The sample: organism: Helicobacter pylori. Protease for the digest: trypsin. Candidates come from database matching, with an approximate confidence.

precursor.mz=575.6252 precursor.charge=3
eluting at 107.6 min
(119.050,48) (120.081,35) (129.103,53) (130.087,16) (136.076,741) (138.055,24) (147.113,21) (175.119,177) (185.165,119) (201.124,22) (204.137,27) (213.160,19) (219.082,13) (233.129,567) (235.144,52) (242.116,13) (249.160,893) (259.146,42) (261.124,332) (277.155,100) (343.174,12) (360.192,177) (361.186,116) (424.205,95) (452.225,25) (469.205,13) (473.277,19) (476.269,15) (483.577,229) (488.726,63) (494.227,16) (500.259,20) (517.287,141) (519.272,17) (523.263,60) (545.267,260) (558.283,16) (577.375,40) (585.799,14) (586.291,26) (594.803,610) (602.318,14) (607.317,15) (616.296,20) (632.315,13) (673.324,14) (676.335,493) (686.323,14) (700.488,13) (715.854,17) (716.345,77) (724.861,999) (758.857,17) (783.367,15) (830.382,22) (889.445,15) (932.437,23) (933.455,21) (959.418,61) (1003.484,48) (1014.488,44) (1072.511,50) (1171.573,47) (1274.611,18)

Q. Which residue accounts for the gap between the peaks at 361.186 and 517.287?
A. Observed difference: 156.101. Matching residue: arginine (R). Residue mass: 156.101.

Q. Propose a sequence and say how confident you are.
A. YIPYVIENTDRGER (99%)

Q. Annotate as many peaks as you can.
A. [(136.076, "imm. Y"), (175.119, "y1"), (185.165, "int(VI-28)"), (213.160, "int(VI)"), (233.129, "int(PY-28)"), (249.160, "a2"), (259.146, "y4^2"), (261.124, "int(PY)"), (277.155, "b2"), (343.174, "y3-18"), (360.192, "int(PYV)"), (361.186, "y3"), (424.205, "y7^2"), (473.277, "int(IPYV)"), (483.577, "y12^3"), (488.726, "y8^2"), (500.259, "y4-17"), (517.287, "y4"), (545.267, "y9^2"), (585.799, "y10-18^2"), (586.291, "y10-17^2"), (594.803, "y10^2"), (602.318, "int(PYVIE)"), (632.315, "y5"), (676.335, "y11^2"), (715.854, "y12-18^2"), (724.861, "y12^2"), (830.382, "y7-17"), (959.418, "y8-17"), (1072.511, "y9-17"), (1171.573, "y10-17")]